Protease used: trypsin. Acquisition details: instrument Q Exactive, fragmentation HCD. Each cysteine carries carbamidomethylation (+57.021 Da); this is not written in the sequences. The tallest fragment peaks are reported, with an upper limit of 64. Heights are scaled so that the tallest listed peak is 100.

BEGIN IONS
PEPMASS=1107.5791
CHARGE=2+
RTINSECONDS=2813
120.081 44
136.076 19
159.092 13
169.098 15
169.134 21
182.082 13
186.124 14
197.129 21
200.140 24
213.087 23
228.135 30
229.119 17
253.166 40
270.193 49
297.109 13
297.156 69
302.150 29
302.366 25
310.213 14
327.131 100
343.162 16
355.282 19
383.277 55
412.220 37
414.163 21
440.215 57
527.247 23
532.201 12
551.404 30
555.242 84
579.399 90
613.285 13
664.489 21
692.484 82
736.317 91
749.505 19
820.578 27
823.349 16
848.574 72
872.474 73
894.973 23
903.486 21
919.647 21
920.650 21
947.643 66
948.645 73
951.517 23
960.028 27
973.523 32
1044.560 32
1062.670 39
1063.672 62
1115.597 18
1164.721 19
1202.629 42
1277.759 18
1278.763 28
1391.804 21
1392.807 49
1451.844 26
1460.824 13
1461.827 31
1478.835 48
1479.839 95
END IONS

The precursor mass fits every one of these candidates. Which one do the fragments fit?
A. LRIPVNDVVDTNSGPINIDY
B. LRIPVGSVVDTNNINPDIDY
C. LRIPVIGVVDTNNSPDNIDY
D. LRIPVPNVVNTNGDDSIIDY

LRIPVIGVVDTNNSPDNIDY, listed as C. b and y ions that find a matching peak: 5 for A, 7 for B, 15 for C and 5 for D.

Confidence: firm
Matched peaks:
ion	m/z
imm Y	136.076
y1	182.082
b2-17	253.166
b2	270.193
y2	297.109
int. IPV	310.213
int. PDN	327.131
int. DNI	343.162
a3	355.282
b3	383.277
int. NSPD	414.163
int. PDNI	440.215
a5	551.404
int. PDNID	555.242
b5	579.399
a6	664.489
b6	692.484
y6	736.317
b7	749.505
a8	820.578
y7	823.349
b8	848.574
a9	919.647
a9 iso1	920.650
b9	947.643
b9 iso1	948.645
b10	1062.670
b12	1277.759
b12 iso1	1278.763
b13	1391.804
b14-18	1460.824
b14	1478.835